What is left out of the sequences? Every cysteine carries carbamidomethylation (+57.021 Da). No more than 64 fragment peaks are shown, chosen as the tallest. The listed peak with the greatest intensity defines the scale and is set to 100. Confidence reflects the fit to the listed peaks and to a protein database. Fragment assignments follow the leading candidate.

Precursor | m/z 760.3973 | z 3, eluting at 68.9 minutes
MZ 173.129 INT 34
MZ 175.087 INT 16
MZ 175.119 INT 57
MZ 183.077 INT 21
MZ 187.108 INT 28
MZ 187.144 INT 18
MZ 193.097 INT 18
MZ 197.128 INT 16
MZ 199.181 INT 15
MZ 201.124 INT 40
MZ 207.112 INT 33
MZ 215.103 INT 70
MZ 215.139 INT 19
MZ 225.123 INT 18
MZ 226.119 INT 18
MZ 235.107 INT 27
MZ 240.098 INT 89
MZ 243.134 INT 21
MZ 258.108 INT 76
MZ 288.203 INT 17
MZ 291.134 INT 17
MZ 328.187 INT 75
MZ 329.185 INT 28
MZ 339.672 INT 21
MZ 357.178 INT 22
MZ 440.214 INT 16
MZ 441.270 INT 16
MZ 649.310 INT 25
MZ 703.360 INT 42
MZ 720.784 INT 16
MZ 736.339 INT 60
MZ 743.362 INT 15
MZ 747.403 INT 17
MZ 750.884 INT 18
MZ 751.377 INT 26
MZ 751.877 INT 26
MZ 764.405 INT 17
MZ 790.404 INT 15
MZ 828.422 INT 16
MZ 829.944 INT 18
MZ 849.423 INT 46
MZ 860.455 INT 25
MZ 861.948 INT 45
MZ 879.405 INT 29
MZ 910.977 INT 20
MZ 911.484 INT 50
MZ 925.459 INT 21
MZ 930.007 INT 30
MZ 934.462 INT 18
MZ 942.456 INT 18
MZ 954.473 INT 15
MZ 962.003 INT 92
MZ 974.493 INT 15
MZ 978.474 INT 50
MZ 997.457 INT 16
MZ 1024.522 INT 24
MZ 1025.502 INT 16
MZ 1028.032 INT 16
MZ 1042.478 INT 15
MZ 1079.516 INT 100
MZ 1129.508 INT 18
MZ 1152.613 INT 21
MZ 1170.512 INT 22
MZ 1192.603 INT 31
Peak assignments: y1 = 175.119; b2-H2O = 183.077; b3-H2O = 240.098; b3 = 258.108; a4 = 329.185; b4 = 357.178; b5-H2O = 440.214; y12^2 = 747.403; y14-CH4SO^2 = 829.944; y14^2 = 861.948; y15^2 = 911.484; y7 = 925.459; y16-CH4SO^2 = 930.007; y16^2 = 962.003; b10-NH3 = 997.457; y8 = 1024.522; y9 = 1152.613
Peptide: (+42.01)-ASGVTVNDEVIKVFNDM(+15.99)KVR
Confidence: 90%
Could also be: nothing close
Formula: C98H163N27O33S | Precursor error: +3.2 ppm | Intensity explained: 34% | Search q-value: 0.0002 | Precursor neutral mass: 2278.170 Da | Stretches of unproven order: A1-G3, N7-D8, E9-I11, F14-V19

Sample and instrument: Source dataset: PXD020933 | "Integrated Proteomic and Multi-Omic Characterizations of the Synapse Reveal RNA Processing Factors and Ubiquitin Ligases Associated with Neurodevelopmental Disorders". The study covers Homo sapiens and Mus musculus. Sample conditions: strain: hiPSC-derived induced neurons; material: induced neurons; time: 3 weeks; extract: postsynaptic density fraction. Proteins were digested with trypsin. Instrument: Q Exactive (fragmentation by HCD).